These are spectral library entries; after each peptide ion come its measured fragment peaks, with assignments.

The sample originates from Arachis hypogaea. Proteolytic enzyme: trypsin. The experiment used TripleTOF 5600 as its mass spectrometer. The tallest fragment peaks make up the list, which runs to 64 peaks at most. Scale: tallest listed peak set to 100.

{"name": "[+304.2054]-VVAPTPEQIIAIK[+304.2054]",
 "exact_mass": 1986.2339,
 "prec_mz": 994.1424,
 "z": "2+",
 "peaks": [[143.102, 21], [145.101, 15], [145.112, 13], [147.109, 9], [163.098, 7], [201.180, 33], [219.195, 29], [223.198, 7], [259.093, 14], [288.201, 7], [304.224, 8], [305.205, 11], [305.219, 17], [355.152, 11], [355.167, 15], [376.288, 25, "a1"], [404.279, 100, "b1"], [419.251, 8], [451.312, 66, "y1"], [451.334, 10], [468.242, 11, "int PEQI"], [475.356, 11, "a2"], [503.346, 67, "b2"], [503.369, 7], [564.397, 20, "y2"], [564.424, 11], [573.378, 7], [574.372, 63], [574.393, 16, "b3"], [579.299, 7], [581.334, 7], [607.289, 11], [635.439, 28, "y3"], [638.358, 7], [652.366, 8, "int PEQIIA"], [660.402, 7], [748.508, 8], [748.547, 12], [772.469, 13], [772.503, 11], [779.397, 7], [850.459, 18], [893.501, 7], [1020.578, 10], [1034.569, 6], [1109.669, 8], [1126.612, 7], [1126.649, 9, "b8"], [1215.782, 11, "y8"], [1216.744, 8], [1239.729, 22, "b9"], [1352.795, 13], [1352.812, 6, "b10"], [1413.773, 8], [1413.823, 9], [1413.861, 36, "y10"], [1413.923, 11], [1414.905, 17], [1423.827, 15, "b11"], [1484.855, 7], [1484.886, 9, "y11"], [1484.929, 23], [1485.834, 6], [1986.053, 23]]}
Estimated confidence: very strong, 99%

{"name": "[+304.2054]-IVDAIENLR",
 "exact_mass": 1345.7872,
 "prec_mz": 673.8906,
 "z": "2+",
 "peaks": [[136.072, 7], [143.099, 10], [145.099, 9], [145.108, 7], [147.110, 6], [163.104, 9], [175.116, 11, "y1"], [186.086, 8], [201.179, 15], [203.181, 5], [219.192, 12], [228.136, 5], [251.141, 8], [253.073, 8], [255.082, 23], [259.093, 12], [286.151, 5], [297.120, 13], [304.227, 5], [305.207, 13], [311.206, 4], [368.191, 9], [397.172, 6], [402.244, 10, "y3"], [408.218, 5], [418.293, 28, "b1"], [433.271, 4], [434.259, 5], [437.190, 4], [451.305, 10], [451.318, 20], [514.271, 4, "y4-NH3"], [522.344, 7], [522.362, 5], [532.346, 6], [623.406, 5], [632.384, 6, "b3"], [645.422, 5], [667.384, 8], [680.359, 5], [703.424, 5, "b4"], [715.388, 9], [715.414, 17, "y6"], [715.443, 5], [784.453, 5], [813.414, 5, "y7-NH3"], [830.420, 9, "y7"], [929.496, 13], [929.513, 8, "y8"], [929.543, 14], [940.570, 5], [945.536, 5, "b6"], [993.591, 6], [994.595, 8], [1042.574, 19, "b7-NH3"], [1042.599, 12], [1042.627, 9], [1098.622, 4], [1128.626, 6], [1135.490, 4], [1186.686, 5], [1204.706, 5], [1346.780, 100, "p"], [1518.823, 5]]}
Estimated confidence: very strong, 99%